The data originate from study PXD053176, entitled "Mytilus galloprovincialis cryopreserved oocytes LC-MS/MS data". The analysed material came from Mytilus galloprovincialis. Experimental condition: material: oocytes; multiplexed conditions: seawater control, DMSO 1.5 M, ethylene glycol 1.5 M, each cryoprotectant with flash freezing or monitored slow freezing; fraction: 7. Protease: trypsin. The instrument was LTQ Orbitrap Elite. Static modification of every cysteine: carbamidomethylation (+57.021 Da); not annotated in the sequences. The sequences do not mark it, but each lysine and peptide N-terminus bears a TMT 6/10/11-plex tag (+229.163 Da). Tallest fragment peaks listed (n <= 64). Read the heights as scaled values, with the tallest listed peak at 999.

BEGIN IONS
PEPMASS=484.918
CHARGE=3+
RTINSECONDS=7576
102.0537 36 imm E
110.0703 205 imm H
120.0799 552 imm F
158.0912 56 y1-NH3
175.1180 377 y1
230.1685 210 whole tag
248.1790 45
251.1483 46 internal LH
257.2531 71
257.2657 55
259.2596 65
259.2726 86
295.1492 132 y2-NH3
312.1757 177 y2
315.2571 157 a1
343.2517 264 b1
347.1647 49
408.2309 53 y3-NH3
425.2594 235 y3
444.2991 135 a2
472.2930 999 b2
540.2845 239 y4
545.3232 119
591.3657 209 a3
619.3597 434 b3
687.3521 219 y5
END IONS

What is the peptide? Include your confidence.
IEFM(ox)FDLHR
Estimated probability: 0.99
Competing matches: n/a

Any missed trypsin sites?
Zero.

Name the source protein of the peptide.
Vitellogenin (MGAL_10B083961, A0A8B6F3S5), residues 2189 to 2197.